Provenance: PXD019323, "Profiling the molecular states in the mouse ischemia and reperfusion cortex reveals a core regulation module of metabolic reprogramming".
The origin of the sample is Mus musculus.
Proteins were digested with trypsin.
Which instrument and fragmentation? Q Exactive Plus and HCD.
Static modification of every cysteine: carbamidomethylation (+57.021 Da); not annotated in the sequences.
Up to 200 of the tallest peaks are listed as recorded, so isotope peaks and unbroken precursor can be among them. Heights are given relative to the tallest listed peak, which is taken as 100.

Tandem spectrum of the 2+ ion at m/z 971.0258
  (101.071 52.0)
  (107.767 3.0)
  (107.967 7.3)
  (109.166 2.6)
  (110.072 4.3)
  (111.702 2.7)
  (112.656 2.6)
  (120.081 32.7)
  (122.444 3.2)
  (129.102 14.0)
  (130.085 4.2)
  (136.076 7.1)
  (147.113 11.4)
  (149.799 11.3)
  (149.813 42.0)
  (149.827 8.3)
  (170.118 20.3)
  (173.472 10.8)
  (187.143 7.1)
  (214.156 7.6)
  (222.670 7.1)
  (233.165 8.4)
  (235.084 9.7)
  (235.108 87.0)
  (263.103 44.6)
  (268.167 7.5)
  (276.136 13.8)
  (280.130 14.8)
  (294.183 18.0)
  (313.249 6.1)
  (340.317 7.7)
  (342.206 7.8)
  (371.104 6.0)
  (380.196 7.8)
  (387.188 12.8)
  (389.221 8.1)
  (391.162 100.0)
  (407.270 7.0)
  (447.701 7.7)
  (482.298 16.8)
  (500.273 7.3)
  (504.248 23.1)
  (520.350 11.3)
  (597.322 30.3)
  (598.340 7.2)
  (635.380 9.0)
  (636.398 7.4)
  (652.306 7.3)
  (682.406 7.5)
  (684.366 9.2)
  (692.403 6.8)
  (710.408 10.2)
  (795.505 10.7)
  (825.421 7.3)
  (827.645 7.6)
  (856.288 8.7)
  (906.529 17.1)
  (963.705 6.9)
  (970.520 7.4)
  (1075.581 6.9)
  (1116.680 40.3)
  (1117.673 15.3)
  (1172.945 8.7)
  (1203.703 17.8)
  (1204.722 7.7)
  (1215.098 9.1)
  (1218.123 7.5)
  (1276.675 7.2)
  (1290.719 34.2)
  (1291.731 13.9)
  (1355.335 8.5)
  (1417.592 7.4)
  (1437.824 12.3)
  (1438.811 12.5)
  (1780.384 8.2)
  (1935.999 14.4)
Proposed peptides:
1. DFQLFSSPLGK[hydroxyisobutyryl]DLLFK (90%)
PTMs: hydroxyisobutyrylation on K11 | Elemental formula: C93H141N19O26 | Monoisotopic mass: 1940.0295 Da | Cleavages seen: 12 of 15 | From protein: Serotransferrin (Tf, Q921I1) | Neutral mass: 1940.037 Da
Annotation: 101.071 -> Imm-Q; 120.081 -> Imm-F; 129.102 -> y1-18; 130.085 -> y1-17; 147.113 -> y1; 235.108 -> a2; 263.103 -> b2; 268.167 -> internal PLG; 276.136 -> internal FQ; 294.183 -> y2; 342.206 -> internal DLL; 387.188 -> internal GK[hydroxyisobutyryl]D; 389.221 -> internal FQL; 391.162 -> b3; 407.270 -> y3; 482.298 -> internal PLGK[hydroxyisobutyryl]; 500.273 -> internal LGK[hydroxyisobutyryl]D; 504.248 -> b4; 520.350 -> y4; 635.380 -> y5; 710.408 -> y12-18^2; 906.529 -> y7; 1116.680 -> y9; 1203.703 -> y10; 1290.719 -> y11; 1291.731 -> y11 isotope; 1437.824 -> y12